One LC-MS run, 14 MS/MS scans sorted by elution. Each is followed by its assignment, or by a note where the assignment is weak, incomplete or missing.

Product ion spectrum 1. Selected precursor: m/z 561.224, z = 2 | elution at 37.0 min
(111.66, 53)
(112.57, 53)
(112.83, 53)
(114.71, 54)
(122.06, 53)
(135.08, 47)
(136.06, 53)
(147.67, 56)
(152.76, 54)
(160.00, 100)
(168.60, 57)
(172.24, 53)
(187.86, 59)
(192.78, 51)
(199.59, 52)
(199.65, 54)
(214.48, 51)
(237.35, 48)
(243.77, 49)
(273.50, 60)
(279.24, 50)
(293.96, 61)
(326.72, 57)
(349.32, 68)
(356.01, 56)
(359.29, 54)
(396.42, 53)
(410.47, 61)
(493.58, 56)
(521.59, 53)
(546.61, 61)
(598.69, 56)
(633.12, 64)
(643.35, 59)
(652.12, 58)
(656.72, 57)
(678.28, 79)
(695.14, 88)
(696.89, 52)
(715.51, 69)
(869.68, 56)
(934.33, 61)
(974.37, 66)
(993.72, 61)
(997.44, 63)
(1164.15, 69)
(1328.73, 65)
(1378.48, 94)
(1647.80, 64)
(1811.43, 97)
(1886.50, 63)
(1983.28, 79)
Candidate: none found
Observed mass: 1120.433 Da

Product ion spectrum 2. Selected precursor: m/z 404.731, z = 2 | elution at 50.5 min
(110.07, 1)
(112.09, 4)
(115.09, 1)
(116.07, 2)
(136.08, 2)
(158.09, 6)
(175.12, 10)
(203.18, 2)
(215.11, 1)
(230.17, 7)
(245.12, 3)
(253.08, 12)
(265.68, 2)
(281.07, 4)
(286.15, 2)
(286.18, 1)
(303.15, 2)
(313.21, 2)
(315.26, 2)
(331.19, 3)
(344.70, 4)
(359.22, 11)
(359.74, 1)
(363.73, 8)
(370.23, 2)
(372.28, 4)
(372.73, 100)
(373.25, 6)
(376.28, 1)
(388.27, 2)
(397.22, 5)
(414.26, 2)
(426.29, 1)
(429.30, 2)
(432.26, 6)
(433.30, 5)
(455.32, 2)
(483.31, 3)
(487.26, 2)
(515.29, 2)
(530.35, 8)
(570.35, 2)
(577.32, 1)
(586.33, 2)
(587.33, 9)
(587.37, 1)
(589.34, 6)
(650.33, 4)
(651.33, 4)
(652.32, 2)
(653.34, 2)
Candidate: no confident match
Observed mass: 807.447 Da

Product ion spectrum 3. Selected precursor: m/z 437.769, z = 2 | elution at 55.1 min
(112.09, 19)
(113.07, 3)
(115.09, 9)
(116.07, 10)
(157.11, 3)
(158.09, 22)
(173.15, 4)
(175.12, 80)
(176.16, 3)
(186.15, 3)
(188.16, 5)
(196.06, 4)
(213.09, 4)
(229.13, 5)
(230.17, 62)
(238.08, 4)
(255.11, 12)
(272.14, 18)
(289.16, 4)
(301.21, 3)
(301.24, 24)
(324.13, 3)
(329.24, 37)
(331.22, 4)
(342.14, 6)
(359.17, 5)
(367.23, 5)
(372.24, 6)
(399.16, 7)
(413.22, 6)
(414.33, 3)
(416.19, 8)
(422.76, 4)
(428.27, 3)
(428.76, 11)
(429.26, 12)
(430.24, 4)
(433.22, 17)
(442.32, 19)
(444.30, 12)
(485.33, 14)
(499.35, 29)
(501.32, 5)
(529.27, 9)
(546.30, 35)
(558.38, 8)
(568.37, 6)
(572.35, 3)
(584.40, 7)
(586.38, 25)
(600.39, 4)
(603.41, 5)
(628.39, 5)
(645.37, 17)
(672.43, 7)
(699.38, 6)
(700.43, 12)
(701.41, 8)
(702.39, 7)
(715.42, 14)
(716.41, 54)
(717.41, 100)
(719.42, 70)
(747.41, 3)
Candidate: not identified
Observed mass: 873.523 Da

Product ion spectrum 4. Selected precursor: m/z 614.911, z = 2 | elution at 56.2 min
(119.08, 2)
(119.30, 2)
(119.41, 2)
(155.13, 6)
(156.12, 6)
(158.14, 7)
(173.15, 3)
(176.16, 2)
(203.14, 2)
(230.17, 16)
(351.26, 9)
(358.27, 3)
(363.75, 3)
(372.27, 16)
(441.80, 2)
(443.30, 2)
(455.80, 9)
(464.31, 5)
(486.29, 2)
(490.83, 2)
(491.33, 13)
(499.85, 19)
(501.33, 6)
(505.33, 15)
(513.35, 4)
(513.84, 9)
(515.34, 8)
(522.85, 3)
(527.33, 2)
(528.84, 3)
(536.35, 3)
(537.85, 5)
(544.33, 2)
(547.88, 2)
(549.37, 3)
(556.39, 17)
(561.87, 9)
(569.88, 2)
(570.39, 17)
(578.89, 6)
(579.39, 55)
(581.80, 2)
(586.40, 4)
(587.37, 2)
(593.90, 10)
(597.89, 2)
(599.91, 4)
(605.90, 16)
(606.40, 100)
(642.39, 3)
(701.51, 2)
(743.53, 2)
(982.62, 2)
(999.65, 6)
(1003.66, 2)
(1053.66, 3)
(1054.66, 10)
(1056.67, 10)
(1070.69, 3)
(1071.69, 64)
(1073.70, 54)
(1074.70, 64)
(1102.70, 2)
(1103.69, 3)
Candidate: no reliable match
Observed mass: 1227.807 Da

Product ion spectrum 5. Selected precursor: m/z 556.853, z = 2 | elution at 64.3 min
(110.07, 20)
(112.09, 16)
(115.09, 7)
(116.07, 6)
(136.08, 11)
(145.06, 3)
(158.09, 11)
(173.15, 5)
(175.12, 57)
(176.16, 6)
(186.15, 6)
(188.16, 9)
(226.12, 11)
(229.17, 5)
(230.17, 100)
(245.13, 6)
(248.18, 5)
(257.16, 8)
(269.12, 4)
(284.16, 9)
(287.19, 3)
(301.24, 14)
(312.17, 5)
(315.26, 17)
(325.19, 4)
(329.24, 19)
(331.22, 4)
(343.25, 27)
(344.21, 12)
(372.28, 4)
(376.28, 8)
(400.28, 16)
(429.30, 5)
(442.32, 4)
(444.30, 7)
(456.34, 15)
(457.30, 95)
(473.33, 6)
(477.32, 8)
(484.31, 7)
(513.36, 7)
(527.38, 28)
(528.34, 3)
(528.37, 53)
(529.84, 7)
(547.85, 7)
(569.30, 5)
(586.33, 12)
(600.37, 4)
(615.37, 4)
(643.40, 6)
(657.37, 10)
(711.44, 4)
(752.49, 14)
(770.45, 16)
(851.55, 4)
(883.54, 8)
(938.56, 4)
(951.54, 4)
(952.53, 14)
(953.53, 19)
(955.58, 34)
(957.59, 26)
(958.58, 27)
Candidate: [TMT6plex]-LLAPQVSR
Probability: 95%
Not ruled out: -
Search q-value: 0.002
Observed mass: 1111.691 Da
Order not fixed by the main ion series: P4-Q5
Identified fragments: 112.09 -> imm R-NH3, 158.09 -> y1-NH3+, 175.12 -> y1+, 230.17 -> cleaved tag, 245.13 -> y2-NH3+, 315.26 -> a1+, 325.19 -> internal PQV, 343.25 -> b1+, 456.34 -> b2+, 527.38 -> b3+, 547.85 -> prec-H2O++, 569.30 -> y5-NH3+, 586.33 -> y5+, 657.37 -> y6+, 752.49 -> b5+, 770.45 -> y7+, 851.55 -> b6+

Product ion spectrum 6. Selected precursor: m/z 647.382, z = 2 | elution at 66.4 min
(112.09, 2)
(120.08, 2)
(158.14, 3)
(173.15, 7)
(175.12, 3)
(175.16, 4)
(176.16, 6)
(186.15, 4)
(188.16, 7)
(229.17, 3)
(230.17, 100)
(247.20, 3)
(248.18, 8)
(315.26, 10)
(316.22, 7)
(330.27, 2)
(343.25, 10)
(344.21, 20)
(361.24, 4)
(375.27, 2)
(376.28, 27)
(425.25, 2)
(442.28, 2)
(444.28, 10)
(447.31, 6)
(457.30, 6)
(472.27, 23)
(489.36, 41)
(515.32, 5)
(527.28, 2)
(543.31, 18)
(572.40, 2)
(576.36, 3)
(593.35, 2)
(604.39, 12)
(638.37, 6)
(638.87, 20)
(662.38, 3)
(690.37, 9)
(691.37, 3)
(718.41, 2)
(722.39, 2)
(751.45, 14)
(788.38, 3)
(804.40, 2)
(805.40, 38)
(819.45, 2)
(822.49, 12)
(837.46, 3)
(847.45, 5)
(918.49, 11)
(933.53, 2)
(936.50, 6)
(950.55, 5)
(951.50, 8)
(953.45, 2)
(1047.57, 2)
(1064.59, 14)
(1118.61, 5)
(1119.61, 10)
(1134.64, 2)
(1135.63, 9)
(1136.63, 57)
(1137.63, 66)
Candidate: [TMT6plex]-NQAFDLK[TMT6plex]
Probability: 99%
Not ruled out: -
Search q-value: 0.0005
Organism: Synechococcus sp.
Observed mass: 1292.749 Da
Order not fixed by the main ion series: none
Identified fragments: 120.08 -> imm F, 230.17 -> cleaved tag, 316.22 -> a1+, 344.21 -> b1+, 376.28 -> y1+, 444.28 -> a2+, 472.27 -> b2+, 489.36 -> y2+, 515.32 -> a3+, 543.31 -> b3+, 604.39 -> y3+, 638.37 -> prec-H2O++, 638.87 -> prec-NH3++, 662.38 -> a4+, 690.37 -> b4+, 691.37 -> b4+ isotope, 751.45 -> y4+, 788.38 -> b5-NH3+, 805.40 -> b5+, 822.49 -> y5+, 918.49 -> b6+, 933.53 -> y6-NH3+, 950.55 -> y6+

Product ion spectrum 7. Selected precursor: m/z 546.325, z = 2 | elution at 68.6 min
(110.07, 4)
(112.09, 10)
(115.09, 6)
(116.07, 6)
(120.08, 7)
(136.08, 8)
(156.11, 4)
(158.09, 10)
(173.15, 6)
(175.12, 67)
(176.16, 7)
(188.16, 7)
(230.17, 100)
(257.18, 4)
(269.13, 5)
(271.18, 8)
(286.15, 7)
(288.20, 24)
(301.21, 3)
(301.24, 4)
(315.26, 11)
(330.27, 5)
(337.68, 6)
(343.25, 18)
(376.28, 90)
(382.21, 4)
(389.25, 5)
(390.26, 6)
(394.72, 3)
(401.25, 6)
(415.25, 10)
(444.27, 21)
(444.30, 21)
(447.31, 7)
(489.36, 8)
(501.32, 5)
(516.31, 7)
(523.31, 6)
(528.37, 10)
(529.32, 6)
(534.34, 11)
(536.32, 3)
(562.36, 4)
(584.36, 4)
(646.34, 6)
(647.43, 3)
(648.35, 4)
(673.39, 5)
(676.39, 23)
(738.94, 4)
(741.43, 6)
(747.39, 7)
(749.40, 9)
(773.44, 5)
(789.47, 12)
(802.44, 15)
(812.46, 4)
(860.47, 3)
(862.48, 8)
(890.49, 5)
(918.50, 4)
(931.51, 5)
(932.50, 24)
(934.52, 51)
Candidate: [TMT6plex]-LTTMLQR
Probability: 90%
Not ruled out: -
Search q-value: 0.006
Organism: Synechococcus elongatus
Observed mass: 1090.635 Da
Order not fixed by the main ion series: T3-M4
Identified fragments: 112.09 -> imm R-NH3, 158.09 -> y1-NH3+, 175.12 -> y1+, 230.17 -> cleaved tag, 286.15 -> y2-NH3+, 315.26 -> a1+, 343.25 -> b1+, 444.30 -> b2+, 648.35 -> y5+, 676.39 -> b4+, 749.40 -> y6+, 789.47 -> b5+

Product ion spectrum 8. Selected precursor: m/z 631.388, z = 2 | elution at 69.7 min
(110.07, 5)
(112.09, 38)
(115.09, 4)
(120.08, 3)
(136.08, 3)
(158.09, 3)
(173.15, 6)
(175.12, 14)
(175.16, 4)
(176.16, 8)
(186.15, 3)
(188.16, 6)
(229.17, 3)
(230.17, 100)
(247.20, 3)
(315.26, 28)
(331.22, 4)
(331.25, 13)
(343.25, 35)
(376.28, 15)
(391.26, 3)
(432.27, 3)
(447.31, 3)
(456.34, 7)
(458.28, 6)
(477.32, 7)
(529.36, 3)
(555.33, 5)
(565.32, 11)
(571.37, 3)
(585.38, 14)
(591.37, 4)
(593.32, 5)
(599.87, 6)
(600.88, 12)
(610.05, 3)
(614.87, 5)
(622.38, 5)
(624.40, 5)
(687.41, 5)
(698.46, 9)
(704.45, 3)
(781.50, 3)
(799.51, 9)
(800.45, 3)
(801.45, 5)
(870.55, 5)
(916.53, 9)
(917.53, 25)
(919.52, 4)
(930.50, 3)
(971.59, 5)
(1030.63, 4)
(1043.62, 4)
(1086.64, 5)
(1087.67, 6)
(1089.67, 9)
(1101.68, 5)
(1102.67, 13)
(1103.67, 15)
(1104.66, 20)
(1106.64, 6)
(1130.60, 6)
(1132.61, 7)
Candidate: no confident match
Observed mass: 1260.761 Da

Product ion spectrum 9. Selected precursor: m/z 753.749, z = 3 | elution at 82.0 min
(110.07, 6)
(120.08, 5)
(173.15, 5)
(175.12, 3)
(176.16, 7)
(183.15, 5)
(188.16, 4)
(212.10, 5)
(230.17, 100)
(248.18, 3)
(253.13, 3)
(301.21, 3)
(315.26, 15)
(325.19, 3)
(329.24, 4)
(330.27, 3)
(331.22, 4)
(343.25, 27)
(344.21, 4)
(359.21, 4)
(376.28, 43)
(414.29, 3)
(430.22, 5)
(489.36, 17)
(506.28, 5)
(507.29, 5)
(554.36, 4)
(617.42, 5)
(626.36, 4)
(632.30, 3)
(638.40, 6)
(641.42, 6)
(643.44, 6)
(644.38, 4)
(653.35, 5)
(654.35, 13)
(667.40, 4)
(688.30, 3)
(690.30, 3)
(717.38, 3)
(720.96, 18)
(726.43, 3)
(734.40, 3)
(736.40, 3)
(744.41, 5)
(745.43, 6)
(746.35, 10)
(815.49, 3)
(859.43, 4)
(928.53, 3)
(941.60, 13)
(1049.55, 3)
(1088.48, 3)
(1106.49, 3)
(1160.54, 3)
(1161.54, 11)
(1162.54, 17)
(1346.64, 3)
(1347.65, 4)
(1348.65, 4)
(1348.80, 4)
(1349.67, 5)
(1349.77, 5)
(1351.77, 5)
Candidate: [TMT6plex]-C[Carbamidomethyl]GNANLC[Carbamidomethyl]SVIPNLQLK[TMT6plex]
Probability: 95%
Not ruled out: -
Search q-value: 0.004
Organism: Synechococcus elongatus
Observed mass: 2258.225 Da
Order not fixed by the main ion series: C1-A4, C7-S8, V9-I10, P11-L13
Identified fragments: 230.17 -> cleaved tag, 325.19 -> internal IPN, 376.28 -> y1+, 489.36 -> y2+, 617.42 -> y3+, 632.30 -> b4+, 746.35 -> b5+, 859.43 -> b6+, 941.60 -> y6+, 1088.48 -> b8-H2O+, 1106.49 -> b8+

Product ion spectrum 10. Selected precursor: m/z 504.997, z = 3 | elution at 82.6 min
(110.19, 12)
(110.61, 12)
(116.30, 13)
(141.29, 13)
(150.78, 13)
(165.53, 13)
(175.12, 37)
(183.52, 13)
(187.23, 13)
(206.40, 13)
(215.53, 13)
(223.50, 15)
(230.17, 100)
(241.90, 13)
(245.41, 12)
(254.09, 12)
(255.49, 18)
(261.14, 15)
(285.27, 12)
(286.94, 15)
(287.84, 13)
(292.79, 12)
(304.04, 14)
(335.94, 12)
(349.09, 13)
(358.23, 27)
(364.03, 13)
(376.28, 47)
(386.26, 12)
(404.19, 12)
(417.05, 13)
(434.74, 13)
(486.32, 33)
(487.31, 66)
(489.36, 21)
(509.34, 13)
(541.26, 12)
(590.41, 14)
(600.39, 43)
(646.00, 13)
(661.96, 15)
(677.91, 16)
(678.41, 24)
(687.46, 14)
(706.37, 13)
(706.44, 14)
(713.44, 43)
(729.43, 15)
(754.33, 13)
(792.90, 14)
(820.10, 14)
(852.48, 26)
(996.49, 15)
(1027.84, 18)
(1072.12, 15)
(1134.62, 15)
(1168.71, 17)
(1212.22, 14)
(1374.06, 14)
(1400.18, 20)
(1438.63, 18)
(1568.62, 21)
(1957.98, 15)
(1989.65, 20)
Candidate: unidentified
Observed mass: 1511.969 Da

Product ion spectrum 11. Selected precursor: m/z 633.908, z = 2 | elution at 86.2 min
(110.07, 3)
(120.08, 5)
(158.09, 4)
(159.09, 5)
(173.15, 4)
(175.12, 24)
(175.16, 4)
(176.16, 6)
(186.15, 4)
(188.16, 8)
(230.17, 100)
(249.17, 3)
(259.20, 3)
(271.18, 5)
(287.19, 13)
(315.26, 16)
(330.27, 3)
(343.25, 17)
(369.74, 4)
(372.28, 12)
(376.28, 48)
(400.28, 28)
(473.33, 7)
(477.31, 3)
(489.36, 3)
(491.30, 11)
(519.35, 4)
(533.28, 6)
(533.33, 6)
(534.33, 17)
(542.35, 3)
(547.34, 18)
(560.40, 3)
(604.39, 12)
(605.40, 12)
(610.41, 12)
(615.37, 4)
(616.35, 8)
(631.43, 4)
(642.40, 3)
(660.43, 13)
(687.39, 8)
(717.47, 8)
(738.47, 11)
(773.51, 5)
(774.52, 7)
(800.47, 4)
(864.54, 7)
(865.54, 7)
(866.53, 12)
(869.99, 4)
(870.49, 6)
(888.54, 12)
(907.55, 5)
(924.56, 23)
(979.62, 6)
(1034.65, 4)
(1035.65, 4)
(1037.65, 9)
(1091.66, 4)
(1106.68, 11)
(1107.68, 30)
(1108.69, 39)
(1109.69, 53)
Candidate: [TMT6plex]-LGPLQQLLR
Probability: 95%
Not ruled out: -
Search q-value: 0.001
Observed mass: 1265.801 Da
Order not fixed by the main ion series: P3-L4
Identified fragments: 158.09 -> y1-NH3+, 175.12 -> y1+, 230.17 -> cleaved tag, 271.18 -> y2-NH3+, 315.26 -> a1+, 343.25 -> b1+, 372.28 -> a2+, 400.28 -> b2+, 610.41 -> b4+, 738.47 -> b5+, 866.53 -> b6+, 924.56 -> y8+, 979.62 -> b7+
Another precursor seems to contribute: [TMT6plex]-GLFIIDK[TMT6plex], 2+, precursor 632.41. Ions: 376.28 -> y1+, 491.30 -> y2+, 547.34 -> b3+, 604.39 -> y3+, 660.43 -> b4+, 717.47 -> y4+, 773.51 -> b5+, 864.54 -> y5+, 888.54 -> b6+

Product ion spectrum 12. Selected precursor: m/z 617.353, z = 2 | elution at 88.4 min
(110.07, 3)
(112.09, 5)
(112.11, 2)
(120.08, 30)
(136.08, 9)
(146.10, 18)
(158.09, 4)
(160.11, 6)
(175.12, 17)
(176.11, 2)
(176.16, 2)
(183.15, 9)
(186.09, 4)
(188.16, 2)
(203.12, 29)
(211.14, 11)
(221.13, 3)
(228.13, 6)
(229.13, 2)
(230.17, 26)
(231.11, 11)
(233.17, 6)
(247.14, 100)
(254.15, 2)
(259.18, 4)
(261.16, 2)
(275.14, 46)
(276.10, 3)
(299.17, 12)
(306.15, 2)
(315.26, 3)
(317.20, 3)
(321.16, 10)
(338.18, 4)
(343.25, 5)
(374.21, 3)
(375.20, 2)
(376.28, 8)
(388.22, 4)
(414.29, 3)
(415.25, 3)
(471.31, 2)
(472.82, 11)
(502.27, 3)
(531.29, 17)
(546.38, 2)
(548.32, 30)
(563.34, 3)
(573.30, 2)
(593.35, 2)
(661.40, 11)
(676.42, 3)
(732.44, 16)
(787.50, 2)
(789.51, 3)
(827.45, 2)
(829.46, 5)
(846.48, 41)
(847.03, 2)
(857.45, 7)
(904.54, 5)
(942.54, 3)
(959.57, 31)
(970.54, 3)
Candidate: not identified
Observed mass: 1232.691 Da

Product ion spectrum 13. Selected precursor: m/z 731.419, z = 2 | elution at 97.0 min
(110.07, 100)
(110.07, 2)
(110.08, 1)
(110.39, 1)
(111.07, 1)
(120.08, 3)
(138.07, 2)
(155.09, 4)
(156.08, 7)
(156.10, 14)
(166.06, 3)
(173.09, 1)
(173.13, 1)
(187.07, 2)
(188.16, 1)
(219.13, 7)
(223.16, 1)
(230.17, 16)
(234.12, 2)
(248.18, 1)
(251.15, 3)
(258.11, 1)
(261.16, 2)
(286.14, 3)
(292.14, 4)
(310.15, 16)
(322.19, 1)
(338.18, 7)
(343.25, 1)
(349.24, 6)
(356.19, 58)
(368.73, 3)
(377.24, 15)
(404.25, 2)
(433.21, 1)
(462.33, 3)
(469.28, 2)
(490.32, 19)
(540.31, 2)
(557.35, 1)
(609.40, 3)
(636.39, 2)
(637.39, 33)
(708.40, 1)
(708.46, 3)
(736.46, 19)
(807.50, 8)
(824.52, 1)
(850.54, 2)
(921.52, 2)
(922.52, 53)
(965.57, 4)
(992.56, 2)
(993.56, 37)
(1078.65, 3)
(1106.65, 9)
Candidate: none found
Observed mass: 1460.823 Da

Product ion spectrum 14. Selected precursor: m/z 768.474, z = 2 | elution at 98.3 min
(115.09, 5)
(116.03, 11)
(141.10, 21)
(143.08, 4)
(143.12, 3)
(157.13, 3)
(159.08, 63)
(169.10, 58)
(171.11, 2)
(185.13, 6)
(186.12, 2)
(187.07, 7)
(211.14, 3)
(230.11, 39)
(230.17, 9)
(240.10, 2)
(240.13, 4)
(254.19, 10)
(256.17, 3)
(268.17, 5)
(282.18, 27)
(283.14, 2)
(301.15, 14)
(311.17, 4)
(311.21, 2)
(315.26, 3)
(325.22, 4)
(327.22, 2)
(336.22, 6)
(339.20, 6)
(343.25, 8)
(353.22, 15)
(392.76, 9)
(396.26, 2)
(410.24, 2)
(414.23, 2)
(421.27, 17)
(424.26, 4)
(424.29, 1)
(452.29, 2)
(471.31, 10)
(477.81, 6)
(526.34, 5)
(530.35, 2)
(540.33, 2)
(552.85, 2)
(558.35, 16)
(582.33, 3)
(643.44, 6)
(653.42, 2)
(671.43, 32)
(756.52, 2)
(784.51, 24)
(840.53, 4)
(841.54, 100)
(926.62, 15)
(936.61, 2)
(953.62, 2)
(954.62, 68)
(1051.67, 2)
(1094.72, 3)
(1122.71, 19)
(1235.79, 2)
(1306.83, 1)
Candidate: no confident match
Observed mass: 1534.933 Da

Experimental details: organism=Synechococcus elongatus PCC 7942 = FACHB-805. Pellet and supernatant proteins chloroform-methanol extracted, trypsin digested, TMT labelled and fractionated; nano C18 Reprosil column, 180 min ACN gradient, Orbitrap Fusion Lumos DDA top20 HCD. Recorded for this sample: strain: PCC 7942; time: dusk; extract: insoluble pellet fraction. Digested with trypsin. MS2 spectra: HCD, acquired on Orbitrap Fusion Lumos.